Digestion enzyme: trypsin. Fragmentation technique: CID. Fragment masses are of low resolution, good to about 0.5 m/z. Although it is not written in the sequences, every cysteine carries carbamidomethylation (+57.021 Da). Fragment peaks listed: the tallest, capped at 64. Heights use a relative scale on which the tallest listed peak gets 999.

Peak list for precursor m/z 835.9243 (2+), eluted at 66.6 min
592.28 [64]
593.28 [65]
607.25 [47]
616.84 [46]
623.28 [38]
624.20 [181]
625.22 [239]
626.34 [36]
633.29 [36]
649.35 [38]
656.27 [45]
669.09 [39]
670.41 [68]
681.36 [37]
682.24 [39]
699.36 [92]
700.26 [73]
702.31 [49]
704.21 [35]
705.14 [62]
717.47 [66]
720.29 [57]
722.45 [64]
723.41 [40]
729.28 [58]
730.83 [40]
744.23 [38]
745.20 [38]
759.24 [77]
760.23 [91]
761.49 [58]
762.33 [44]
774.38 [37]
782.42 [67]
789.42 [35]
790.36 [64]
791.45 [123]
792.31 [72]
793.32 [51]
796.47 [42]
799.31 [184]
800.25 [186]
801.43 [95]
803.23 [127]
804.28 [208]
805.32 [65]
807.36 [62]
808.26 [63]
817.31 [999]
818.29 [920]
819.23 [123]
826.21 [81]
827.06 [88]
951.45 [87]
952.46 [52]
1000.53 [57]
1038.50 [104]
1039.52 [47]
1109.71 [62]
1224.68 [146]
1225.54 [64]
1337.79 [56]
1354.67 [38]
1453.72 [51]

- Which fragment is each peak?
  717.47 y6
804.28 y7 +S
951.45 y8 +F
1038.50 y9 +S
1224.68 y11 +DA
1337.79 y12 +L
633.29 b6
720.29 b7 +S
1354.67 b12
1453.72 b13 +V
699.36 y6-H2O
702.31 b7-H2O
827.06 precursor-H2O^2
805.32 y7+i
952.46 y8+i
1039.52 y9+i
1225.54 y11+i

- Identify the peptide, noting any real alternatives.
  VYALDASFSDWVVAK
Estimated confidence: 99%
Other possibilities: none found

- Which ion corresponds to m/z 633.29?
  Peak at m/z 633.29, assigned b6: the first 6 residues (VYALDA), charge 1+.

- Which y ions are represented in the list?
  y6, y7, y8, y9, y11 and y12.

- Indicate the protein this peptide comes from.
  Rhodanese domain-containing protein (CHLRE_01g028950v5, A0A2K3E6L6), residues 129 to 143.

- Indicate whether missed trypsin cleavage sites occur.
  No missed cleavages.